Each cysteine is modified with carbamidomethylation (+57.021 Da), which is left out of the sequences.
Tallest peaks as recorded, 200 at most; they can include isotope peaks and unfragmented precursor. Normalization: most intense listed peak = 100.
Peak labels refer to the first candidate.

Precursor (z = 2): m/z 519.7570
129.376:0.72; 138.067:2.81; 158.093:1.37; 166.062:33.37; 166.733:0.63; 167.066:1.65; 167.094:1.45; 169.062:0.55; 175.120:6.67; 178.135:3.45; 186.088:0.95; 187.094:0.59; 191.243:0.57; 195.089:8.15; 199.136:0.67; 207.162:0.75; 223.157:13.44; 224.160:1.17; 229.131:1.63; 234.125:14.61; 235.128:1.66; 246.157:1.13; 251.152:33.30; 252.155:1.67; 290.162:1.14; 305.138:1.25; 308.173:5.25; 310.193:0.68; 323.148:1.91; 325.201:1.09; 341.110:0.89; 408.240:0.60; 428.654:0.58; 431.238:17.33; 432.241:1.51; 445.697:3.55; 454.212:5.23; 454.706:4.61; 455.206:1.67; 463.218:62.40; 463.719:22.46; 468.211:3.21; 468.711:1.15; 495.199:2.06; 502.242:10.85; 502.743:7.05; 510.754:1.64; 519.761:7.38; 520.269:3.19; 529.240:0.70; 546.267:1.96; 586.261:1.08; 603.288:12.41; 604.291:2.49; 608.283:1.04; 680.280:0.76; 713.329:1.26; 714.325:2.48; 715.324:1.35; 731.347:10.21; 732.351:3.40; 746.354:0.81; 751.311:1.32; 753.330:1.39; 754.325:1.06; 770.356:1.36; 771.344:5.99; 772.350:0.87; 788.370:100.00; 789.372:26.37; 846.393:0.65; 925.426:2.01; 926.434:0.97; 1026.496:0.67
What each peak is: y1 (175.12) | y2 (246.16) | y4 (431.24) | y5 (546.27) | y6 (603.29) | y7 (731.35) | y8 (788.37) | y9 (925.43) | y9²⁺ (463.22) | b2 (251.15) | b3 (308.17) | b6 (608.28) | y1-NH3 (158.09) | y2-NH3 (229.13) | y5-NH3 (529.24) | y6-NH3 (586.26) | y7-NH3 (714.33) | y8-H2O (770.36) | y8-NH3 (771.34) | y9-H2O²⁺ (454.21) | y9-NH3²⁺ (454.71) | b3-H2O (290.16) | b9-H2O (846.39) | a2 (223.16) | precursor-H2O²⁺ (510.75) | precursor²⁺ (519.76) | int HG-CO (167.09) | int GQ (186.09) | int HG (195.09) | int HGQ (323.15) | a2+i (224.16) | b2+i (252.16) | y4+i (432.24) | y9-NH3²⁺+i (455.21) | y9²⁺+i (463.72) | y6+i (604.29) | y7-NH3+i (715.32) | y7+i (732.35) | y8-NH3+i (772.35) | y8+i (789.37) | y9+i (926.43)
Proposed peptides:
* IHGQGDGQAR [confident]
PTMs: none
Calculated mass: 1037.5003 Da
Error: -0.8 ppm
Bonds covered: 8 of 9
Source protein: Caprin homolog (LOC113508429, A0A7E5X247)
Residues: 454-463
Order not shown by the fragments: G7-Q8

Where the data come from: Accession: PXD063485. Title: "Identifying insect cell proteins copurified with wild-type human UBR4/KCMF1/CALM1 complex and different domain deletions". The sample derives from Trichoplusia ni. Experimental condition: strain: High Five cells; material: purified recombinant human UBR4/KCMF1/CALM1 complex with copurified insect proteins; extract: HisTrap affinity and size-exclusion purification. Digest: trypsin. Acquisition: HCD on Orbitrap Exploris 480.